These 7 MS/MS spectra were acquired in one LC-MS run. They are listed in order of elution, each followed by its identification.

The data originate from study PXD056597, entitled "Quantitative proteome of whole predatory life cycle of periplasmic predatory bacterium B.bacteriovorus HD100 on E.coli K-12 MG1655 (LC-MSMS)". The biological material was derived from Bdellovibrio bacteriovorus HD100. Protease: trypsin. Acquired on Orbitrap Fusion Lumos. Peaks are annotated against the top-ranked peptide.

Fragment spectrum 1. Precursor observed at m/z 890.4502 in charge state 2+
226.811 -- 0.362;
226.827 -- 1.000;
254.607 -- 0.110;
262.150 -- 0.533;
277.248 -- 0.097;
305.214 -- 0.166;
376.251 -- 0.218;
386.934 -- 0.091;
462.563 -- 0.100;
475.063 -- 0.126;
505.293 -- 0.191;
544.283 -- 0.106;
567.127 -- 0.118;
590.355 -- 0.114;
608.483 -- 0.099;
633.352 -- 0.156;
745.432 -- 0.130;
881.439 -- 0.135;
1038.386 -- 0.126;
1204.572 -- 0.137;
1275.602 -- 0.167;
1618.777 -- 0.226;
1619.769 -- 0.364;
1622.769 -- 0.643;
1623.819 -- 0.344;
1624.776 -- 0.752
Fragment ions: 262.150 [y2 +SR] | 1204.572 [y10] | 1275.602 [y11 +A] | 376.251 [b1 +(+304.21)-A] | 505.293 [b2 +E] | 633.352 [b4 +AG] | 881.439 [precursor-H2O 2+] | 305.214 [intact tag]
Suggested sequence: (+304.21)-AEAGWQQLQSDSR 90%
Chemical formula: C69[13C]7H119N21[15N]2O26
Calculated mass: 1778.8872 Da
Explained intensity: 26%
Order not fixed by the main ion series: W5-D11, S12-R13

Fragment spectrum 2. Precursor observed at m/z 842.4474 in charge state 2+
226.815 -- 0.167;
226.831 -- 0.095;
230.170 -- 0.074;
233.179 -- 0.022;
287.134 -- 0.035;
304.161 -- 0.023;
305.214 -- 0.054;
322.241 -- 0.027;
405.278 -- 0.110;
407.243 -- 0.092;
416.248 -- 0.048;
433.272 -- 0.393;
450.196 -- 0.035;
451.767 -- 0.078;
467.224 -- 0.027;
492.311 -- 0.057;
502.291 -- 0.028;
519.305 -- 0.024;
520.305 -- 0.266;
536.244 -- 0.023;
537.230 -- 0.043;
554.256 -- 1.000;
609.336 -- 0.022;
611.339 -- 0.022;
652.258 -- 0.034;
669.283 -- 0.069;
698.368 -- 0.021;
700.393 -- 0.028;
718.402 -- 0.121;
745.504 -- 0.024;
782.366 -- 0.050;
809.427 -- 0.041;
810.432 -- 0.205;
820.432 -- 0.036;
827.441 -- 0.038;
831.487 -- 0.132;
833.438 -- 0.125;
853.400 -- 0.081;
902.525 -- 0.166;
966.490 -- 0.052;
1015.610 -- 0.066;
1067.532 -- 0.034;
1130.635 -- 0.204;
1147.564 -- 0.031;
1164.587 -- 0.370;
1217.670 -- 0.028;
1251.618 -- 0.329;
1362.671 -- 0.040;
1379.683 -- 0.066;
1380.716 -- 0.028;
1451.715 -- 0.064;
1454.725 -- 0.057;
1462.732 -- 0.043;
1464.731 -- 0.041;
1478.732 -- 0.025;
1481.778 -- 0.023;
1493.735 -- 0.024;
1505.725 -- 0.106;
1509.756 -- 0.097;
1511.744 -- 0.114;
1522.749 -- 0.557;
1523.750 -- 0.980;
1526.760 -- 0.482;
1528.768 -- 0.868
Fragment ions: 304.161 [y2 +ER] | 467.224 [y3 +Y] | 554.256 [y4 +S] | 669.283 [y5 +D] | 782.366 [y6 +L] | 853.400 [y7 +A] | 966.490 [y8 +L] | 1067.532 [y9 +T] | 1164.587 [y10 +P] | 1251.618 [y11 +S] | 433.272 [b1 +(+304.21)-Q] | 520.305 [b2 +S] | 718.402 [b4 +PT] | 831.487 [b5 +L] | 902.525 [b6 +A] | 1015.610 [b7 +L] | 1130.635 [b8 +D] | 1217.670 [b9 +S] | 287.134 [y2-NH3] | 450.196 [y3-NH3] | 536.244 [y4-H2O] | 537.230 [y4-NH3] | 652.258 [y5-NH3] | 1147.564 [y10-NH3] | 502.291 [b2-H2O] | 700.393 [b4-H2O] | 405.278 [a1] | 492.311 [a2] | 833.438 [precursor-H2O 2+] | 611.339 [internal-PTLALD] | 305.214 [intact tag]
Suggested sequence: (+304.21)-QSPTLALDSYER 99%
Chemical formula: C67[13C]7H119N17[15N]2O25
Calculated mass: 1682.8800 Da
Explained intensity: 47%
Order not fixed by the main ion series: E11-R12

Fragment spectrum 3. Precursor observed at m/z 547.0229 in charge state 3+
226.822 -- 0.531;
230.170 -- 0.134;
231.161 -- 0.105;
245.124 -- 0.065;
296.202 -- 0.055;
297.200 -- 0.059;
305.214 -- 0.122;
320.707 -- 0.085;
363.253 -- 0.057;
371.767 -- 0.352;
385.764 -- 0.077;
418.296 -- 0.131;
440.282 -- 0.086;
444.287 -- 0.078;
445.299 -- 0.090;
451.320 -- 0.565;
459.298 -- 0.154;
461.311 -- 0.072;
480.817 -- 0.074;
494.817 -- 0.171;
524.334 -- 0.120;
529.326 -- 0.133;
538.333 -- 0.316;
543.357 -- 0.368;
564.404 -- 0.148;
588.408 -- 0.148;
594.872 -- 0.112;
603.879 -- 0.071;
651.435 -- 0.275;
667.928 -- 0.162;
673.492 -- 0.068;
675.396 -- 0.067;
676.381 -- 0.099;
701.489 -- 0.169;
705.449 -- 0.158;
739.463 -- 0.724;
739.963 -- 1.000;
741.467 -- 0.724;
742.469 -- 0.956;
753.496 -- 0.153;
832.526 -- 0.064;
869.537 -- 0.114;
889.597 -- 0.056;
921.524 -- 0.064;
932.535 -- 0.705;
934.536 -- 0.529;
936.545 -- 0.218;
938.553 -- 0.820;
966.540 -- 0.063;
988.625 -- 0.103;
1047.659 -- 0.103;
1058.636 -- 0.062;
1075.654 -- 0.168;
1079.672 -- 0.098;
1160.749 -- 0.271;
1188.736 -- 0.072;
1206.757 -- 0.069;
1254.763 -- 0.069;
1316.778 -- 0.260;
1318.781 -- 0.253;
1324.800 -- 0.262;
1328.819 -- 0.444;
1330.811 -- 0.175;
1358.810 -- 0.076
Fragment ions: 451.320 [y1 +K(+304.21)] | 564.404 [y2 +I] | 651.435 [y3 +S] | 869.537 [y5 +FA] | 1079.672 [y7 +PI] | 461.311 [b1 +(+304.21)-R] | 231.161 [b1 2+] | 385.764 [b4 2+ +VPI] | 459.298 [b5 2+ +F] | 988.625 [b6 +A] | 494.817 [b6 2+] | 1075.654 [b7 +S] | 538.333 [b7 2+] | 1188.736 [b8 +I] | 594.872 [b8 2+] | 705.449 [y4-NH3] | 543.357 [b2-NH3] | 320.707 [b3-NH3 2+] | 753.496 [b4-NH3] | 1058.636 [b7-NH3] | 529.326 [b7-H2O 2+] | 1047.659 [a7] | 1160.749 [a8] | 305.214 [intact tag]
Suggested sequence: (+304.21)-RVPIFASIK(+304.21) 99%
Chemical formula: C65[13C]14H133N15[15N]4O17
Calculated mass: 1638.0478 Da
Explained intensity: 28%
Order not fixed by the main ion series: P3-I4

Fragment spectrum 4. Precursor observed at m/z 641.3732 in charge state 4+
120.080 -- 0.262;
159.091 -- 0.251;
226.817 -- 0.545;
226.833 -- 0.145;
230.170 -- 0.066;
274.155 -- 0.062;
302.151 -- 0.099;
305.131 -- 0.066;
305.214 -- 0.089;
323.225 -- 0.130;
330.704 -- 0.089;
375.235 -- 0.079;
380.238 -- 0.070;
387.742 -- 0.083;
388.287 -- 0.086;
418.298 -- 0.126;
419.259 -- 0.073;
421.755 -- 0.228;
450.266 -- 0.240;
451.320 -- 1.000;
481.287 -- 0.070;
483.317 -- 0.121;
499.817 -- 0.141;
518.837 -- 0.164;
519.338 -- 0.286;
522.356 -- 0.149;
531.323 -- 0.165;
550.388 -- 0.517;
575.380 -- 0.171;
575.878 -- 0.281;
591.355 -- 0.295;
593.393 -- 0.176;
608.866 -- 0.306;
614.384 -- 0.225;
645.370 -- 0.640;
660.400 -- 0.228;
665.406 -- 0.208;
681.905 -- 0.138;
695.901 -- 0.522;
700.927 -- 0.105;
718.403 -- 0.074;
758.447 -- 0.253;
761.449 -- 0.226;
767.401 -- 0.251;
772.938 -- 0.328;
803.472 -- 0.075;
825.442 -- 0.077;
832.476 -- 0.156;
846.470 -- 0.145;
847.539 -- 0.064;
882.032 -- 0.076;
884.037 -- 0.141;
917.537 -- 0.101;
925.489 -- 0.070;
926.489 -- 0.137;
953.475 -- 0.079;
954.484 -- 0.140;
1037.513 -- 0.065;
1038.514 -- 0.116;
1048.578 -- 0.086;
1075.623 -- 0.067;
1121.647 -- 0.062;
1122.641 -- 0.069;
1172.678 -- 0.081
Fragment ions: 375.235 [y3 +SLR] | 531.323 [y5 +GV] | 645.370 [y6 +N] | 758.447 [y7 +I] | 1075.623 [y10 +GFL] | 1172.678 [y11 +P] | 499.817 [b3 2+ +(+304.21)-K(+304.21)FN] | 695.901 [b7 2+] | 772.938 [b9 2+ +PG] | 846.470 [b10 2+ +F] | 302.151 [internal-PGF] | 120.080 [Imm-F] | 305.214 [intact tag]
Suggested sequence: (+304.21)-K(+304.21)FNFSGTPGFLINGVSLR 99%
Chemical formula: C107[13C]14H190N26[15N]4O30
Calculated mass: 2561.4615 Da
Explained intensity: 25%
Order not fixed by the main ion series: K1-N3, F4-T7, G14-V15, S16-R18

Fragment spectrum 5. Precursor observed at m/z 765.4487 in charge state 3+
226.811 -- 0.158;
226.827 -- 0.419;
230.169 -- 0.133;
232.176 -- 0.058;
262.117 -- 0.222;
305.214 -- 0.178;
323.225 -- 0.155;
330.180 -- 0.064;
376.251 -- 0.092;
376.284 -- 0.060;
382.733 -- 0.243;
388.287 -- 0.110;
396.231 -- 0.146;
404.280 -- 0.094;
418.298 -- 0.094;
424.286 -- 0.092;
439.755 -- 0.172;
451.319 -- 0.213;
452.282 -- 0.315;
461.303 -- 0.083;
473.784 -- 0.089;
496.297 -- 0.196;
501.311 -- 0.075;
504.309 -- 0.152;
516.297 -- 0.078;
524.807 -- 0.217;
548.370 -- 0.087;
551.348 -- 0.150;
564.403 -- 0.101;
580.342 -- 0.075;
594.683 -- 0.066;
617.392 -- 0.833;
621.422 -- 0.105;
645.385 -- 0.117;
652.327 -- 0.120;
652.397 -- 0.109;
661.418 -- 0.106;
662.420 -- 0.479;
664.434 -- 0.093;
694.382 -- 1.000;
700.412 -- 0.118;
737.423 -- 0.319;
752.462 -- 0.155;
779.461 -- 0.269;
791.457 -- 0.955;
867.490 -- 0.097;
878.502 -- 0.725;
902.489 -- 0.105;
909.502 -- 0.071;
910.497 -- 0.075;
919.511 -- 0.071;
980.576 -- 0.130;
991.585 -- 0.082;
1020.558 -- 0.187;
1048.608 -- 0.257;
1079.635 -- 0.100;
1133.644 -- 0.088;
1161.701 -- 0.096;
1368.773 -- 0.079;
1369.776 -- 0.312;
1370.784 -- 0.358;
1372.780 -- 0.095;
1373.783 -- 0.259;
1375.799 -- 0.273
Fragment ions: 791.457 [y4] | 396.231 [y4 2+] | 919.511 [y5 +Q] | 1020.558 [y6 +T] | 1133.644 [y7 +I] | 376.251 [b1 +(+304.21)-A] | 504.309 [b3 +AG] | 617.392 [b4 +I] | 878.502 [b6 +FN] | 991.585 [b7 +I] | 1048.608 [b8 +G] | 1161.701 [b9 +L] | 902.489 [y5-NH3] | 700.412 [y10-NH3 2+] | 645.385 [internal-PK(+304.21)D] | 305.214 [intact tag]
Suggested sequence: (+304.21)-AAGIFNIGLITQPK(+304.21)DQ 99%
Chemical formula: C92[13C]14H174N22[15N]4O29
Calculated mass: 2293.3291 Da
Explained intensity: 33%
Order not fixed by the main ion series: A2-G3, F5-N6, P13-Q16

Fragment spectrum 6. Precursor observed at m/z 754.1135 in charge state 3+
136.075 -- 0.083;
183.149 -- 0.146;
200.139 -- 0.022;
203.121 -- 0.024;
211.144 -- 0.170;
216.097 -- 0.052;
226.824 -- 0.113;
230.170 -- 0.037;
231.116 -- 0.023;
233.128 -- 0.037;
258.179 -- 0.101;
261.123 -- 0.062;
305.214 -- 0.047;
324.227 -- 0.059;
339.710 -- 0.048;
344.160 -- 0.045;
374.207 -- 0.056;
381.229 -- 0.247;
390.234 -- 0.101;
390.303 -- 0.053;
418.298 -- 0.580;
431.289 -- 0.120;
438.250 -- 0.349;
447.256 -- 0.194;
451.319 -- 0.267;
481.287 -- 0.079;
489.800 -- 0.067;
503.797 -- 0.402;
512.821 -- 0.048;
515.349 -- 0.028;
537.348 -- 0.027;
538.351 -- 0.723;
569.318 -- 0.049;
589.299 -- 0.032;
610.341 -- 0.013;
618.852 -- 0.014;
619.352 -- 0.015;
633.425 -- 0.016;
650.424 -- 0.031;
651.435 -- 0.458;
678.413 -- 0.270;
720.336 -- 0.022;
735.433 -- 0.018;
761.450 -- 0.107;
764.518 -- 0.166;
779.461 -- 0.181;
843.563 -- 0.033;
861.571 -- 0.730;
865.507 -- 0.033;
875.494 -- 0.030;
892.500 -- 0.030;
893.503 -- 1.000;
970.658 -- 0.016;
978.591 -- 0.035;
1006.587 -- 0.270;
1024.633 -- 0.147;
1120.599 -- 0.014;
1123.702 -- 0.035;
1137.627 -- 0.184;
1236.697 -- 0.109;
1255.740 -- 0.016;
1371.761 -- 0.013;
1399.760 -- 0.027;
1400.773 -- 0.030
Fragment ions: 451.319 [y1 +K(+304.21)] | 538.351 [y2 +S] | 651.435 [y3 +L] | 764.518 [y4 +L] | 861.571 [y5 +P] | 431.289 [y5 2+] | 1024.633 [y6 +Y] | 512.821 [y6 2+] | 1123.702 [y7 +V] | 418.298 [b1 +(+304.21)-L] | 515.349 [b2 +P] | 678.413 [b3 +Y] | 779.461 [b4 +T] | 893.503 [b5 +N] | 1006.587 [b6 +I] | 1137.627 [b7 +M] | 1236.697 [b8 +V] | 1399.760 [b9 +Y] | 633.425 [y3-H2O] | 843.563 [y5-H2O] | 761.450 [b4-H2O] | 875.494 [b5-H2O] | 1120.599 [b7-NH3] | 390.303 [a1] | 650.424 [a3] | 865.507 [a5] | 978.591 [a6] | 1371.761 [a9] | 183.149 [internal-PL-CO] | 203.121 [internal-MV-CO] | 211.144 [internal-PL] | 216.097 [internal-TN] | 231.116 [internal-MV] | 233.128 [internal-PY-CO] | 261.123 [internal-PY] | 324.227 [internal-PLL] | 374.207 [internal-YPL] | 589.299 [internal-PYTNI] | 720.336 [internal-PYTNIM] | 136.075 [Imm-Y] | 305.214 [intact tag] | 1400.773 [b9 isotope]
Suggested sequence: (+304.21)-LPYTNIMVYPLLSK(+304.21) 99%
Chemical formula: C95[13C]14H176N18[15N]4O26S
Calculated mass: 2259.3198 Da
Explained intensity: 77%
Order not fixed by the main ion series: none

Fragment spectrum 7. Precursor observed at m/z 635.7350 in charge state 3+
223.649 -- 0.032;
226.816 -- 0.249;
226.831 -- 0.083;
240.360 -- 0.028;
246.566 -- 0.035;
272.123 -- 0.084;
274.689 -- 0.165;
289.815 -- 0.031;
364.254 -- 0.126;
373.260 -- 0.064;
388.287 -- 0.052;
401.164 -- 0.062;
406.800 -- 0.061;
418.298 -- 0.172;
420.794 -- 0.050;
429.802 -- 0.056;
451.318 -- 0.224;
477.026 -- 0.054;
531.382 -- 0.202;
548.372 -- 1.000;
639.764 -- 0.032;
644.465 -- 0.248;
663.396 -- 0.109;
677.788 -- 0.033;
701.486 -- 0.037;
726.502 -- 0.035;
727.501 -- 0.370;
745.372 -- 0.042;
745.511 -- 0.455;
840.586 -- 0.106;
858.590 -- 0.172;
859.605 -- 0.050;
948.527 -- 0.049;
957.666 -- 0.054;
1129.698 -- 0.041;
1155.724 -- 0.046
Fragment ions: 451.318 [y1 +K(+304.21)] | 548.372 [y2 +P] | 274.689 [y2 2+] | 663.396 [y3 +D] | 948.527 [y6 +GDL] | 418.298 [b1 +(+304.21)-L] | 531.382 [b2 +I] | 644.465 [b3 +L] | 745.511 [b4 +T] | 858.590 [b5 +L] | 957.666 [b6 +V] | 1129.698 [b8 +GD] | 727.501 [b4-H2O] | 840.586 [b5-H2O] | 272.123 [internal-VGD] | 401.164 [internal-GDLD]
Suggested sequence: (+304.21)-LILTLVGDLDPK(+304.21) 99%
Chemical formula: C76[13C]14H155N15[15N]4O24
Calculated mass: 1904.1843 Da
Explained intensity: 75%
Order not fixed by the main ion series: G7-D8